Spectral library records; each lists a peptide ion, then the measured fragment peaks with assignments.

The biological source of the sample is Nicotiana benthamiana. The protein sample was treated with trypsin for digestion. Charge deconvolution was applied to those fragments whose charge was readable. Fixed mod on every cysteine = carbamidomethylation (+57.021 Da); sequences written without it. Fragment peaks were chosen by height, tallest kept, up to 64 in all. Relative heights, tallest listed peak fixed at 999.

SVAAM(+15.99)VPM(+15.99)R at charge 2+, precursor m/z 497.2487
110.071 : 289
115.086 : 76
129.102 : 197
133.043 : 311
138.055 : 166
143.081 : 98
143.118 : 72
144.011 : 85
147.113 : 124
155.081 : 86
159.113 : 999 (a2)
175.119 : 332 (y1)
178.064 : 368
181.061 : 78
185.092 : 101
187.108 : 458 (b2)
189.087 : 65
202.053 : 69
219.080 : 90
258.145 : 170 (b3)
272.070 : 84
284.160 : 128
289.097 : 139
290.116 : 102 (internal-AAM(+15.99))
334.187 : 79
355.209 : 93 (y3-CH4SO)
362.181 : 155
370.070 : 64
387.097 : 72
402.246 : 65
404.123 : 162
409.200 : 67
419.206 : 420 (y3)
480.701 : 73
489.213 : 151
493.251 : 595
518.274 : 220 (y4)
531.289 : 131
592.320 : 379
601.314 : 186 (y5-CH4SO)
605.307 : 101
632.336 : 364
640.341 : 188
665.309 : 256 (y5)
672.349 : 169 (y6-CH4SO)
679.388 : 116
692.339 : 71
707.346 : 893
711.376 : 70
736.347 : 279 (y6)
743.386 : 537 (y7-CH4SO)
751.384 : 161
753.340 : 103
769.395 : 229
777.417 : 78
807.385 : 618 (y7)
807.399 : 226
818.378 : 240
835.404 : 111
897.431 : 77
930.444 : 167
964.428 : 128
975.500 : 385
993.511 : 765
Chance of being right: 0.99

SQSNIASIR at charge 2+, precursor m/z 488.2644
101.071 : 59 (imm. Q)
102.055 : 38
105.066 : 352
110.071 : 118
129.066 : 61
129.102 : 176
130.086 : 40
136.076 : 66
145.097 : 116
147.113 : 86
158.092 : 32 (y1-NH3)
171.076 : 27
173.092 : 77
173.128 : 37 (internal-SI-CO)
175.119 : 218 (y1)
181.061 : 144
186.123 : 39
188.103 : 29 (a2)
189.087 : 52
199.071 : 73 (b2-NH3)
200.139 : 46 (internal-NI-CO)
201.123 : 38 (internal-SI)
202.082 : 27 (internal-SN)
216.098 : 306 (b2)
217.082 : 26
227.139 : 64
228.133 : 26 (internal-NI)
235.119 : 43
257.161 : 47
260.197 : 68
268.093 : 36
288.203 : 33 (y2)
303.130 : 29 (b3)
357.250 : 70
373.255 : 67
375.235 : 97 (y3)
446.272 : 363 (y4)
456.757 : 58
471.255 : 26
479.261 : 26 (parent-H2O(2+))
481.204 : 73
559.356 : 137 (y5)
582.397 : 82
587.329 : 49
613.303 : 34
617.325 : 53
630.358 : 27
632.335 : 59
673.399 : 211 (y6)
688.362 : 127
702.344 : 40
720.331 : 30
743.414 : 27
745.385 : 28
746.387 : 49
760.433 : 999 (y7)
776.366 : 52
862.376 : 37
870.479 : 47 (y8-H2O)
871.463 : 79 (y8-NH3)
883.446 : 46
958.498 : 28
980.498 : 47
1093.575 : 37
Chance of being right: 0.99

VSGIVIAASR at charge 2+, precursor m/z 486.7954
100.112 : 999
101.071 : 57
102.055 : 88
110.071 : 66
120.081 : 142
128.107 : 56
129.102 : 459
130.086 : 70
136.076 : 130
143.118 : 143
147.113 : 124
157.097 : 53
157.133 : 64
159.092 : 172
159.113 : 166 (a2)
170.060 : 87
171.113 : 56
175.119 : 197 (y1)
185.129 : 48
185.165 : 141
187.108 : 159 (b2)
197.128 : 43
199.144 : 102
199.180 : 101
201.123 : 76
213.160 : 101
217.133 : 45
226.119 : 194 (b3-H2O)
244.129 : 123 (b3)
244.165 : 105
258.145 : 79 (internal-SGI)
262.153 : 68 (y2)
288.150 : 53
300.192 : 124
307.125 : 52
329.218 : 191 (a4)
333.189 : 66 (y3)
354.125 : 53
357.213 : 138 (b4)
381.249 : 52
399.260 : 191
404.225 : 182 (y4)
413.719 : 88
446.224 : 54
468.283 : 104
469.240 : 50
491.185 : 119
517.308 : 440 (y5)
571.344 : 149
590.253 : 72
616.377 : 740 (y6)
639.308 : 58
703.336 : 72
729.379 : 122
729.460 : 50 (y7)
731.331 : 49
747.383 : 50
759.398 : 50
761.408 : 42
786.483 : 418 (y8)
815.393 : 105
832.381 : 71
873.515 : 353 (y9)
903.418 : 69
Chance of being right: 0.99

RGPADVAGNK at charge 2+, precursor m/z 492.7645
129.102 : 146 (y1-H2O)
130.086 : 35 (y1-NH3)
147.113 : 74 (y1)
175.119 : 10
187.108 : 28
226.118 : 30 (internal-GPA)
244.129 : 14 (y2-NH3)
261.156 : 29 (y2)
274.018 : 13
283.139 : 21
318.177 : 36 (y3)
334.180 : 14 (b7(2+))
346.151 : 11
389.215 : 13 (y4)
441.659 : 12
475.247 : 12
483.759 : 10 (parent-H2O(2+))
488.280 : 21 (y5)
497.246 : 104 (b5)
596.315 : 39 (b6)
639.358 : 18 (a7)
667.352 : 70 (b7)
724.374 : 76 (b8)
838.416 : 49 (b9)
839.404 : 74
856.425 : 15
868.307 : 15
967.496 : 62
984.521 : 999 (parent)
Chance of being right: 0.99

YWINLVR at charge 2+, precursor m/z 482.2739
102.055 : 138
110.071 : 129
112.112 : 99
120.081 : 395
129.102 : 170
130.086 : 117
136.075 : 405 (imm. Y)
141.102 : 51
147.113 : 215
156.102 : 49
157.133 : 361
159.091 : 125 (imm. W)
173.092 : 67
173.128 : 54
175.119 : 130 (y1)
185.107 : 56
185.128 : 259
185.165 : 80
187.144 : 100
191.081 : 292
199.144 : 62
201.087 : 87
201.123 : 999
215.139 : 263
229.118 : 269
241.154 : 286
243.133 : 153
260.197 : 68
268.166 : 56
269.149 : 99
277.118 : 56
284.172 : 74
298.192 : 158
314.170 : 109
322.155 : 199 (a2)
326.186 : 75
328.187 : 107
350.149 : 135 (b2)
362.203 : 61
376.188 : 70
407.266 : 101
413.214 : 49
475.254 : 86
501.314 : 195 (y4)
509.269 : 65
536.308 : 108
538.280 : 52
542.257 : 59
564.314 : 216
614.397 : 738 (y5)
635.374 : 206
636.349 : 70
637.347 : 155
677.398 : 130
689.325 : 227
695.349 : 211
734.444 : 551
778.445 : 452
800.477 : 185 (y6)
802.409 : 96
831.474 : 143
849.484 : 319
889.441 : 197
1000.474 : 70
Chance of being right: 0.90

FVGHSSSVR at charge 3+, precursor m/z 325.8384
102.055 : 19
103.054 : 16
110.071 : 95 (imm. H)
120.081 : 999 (imm. F)
129.102 : 84
130.086 : 46
136.076 : 29
143.118 : 29
146.060 : 12
147.113 : 73
158.092 : 14 (y1-NH3)
159.113 : 16
167.093 : 42 (internal-GH-CO)
169.134 : 11
173.063 : 14
175.119 : 66 (y1)
178.061 : 27
183.055 : 11
195.087 : 97 (internal-GH)
197.128 : 21
219.149 : 90 (a2)
233.165 : 156
261.159 : 17
262.139 : 75
281.027 : 37
282.119 : 10 (internal-GHS)
294.155 : 33 (internal-VGH)
307.984 : 19
361.220 : 19 (y3)
373.172 : 139
391.182 : 104
393.225 : 27
448.251 : 55 (y4)
504.266 : 150
535.283 : 258 (y5)
585.361 : 43
650.348 : 29
654.331 : 51 (y6-H2O)
672.342 : 175 (y6)
694.326 : 75
711.353 : 91 (y7-H2O)
729.363 : 221 (y7)
810.422 : 40 (y8-H2O)
828.432 : 134 (y8)
Chance of being right: 0.99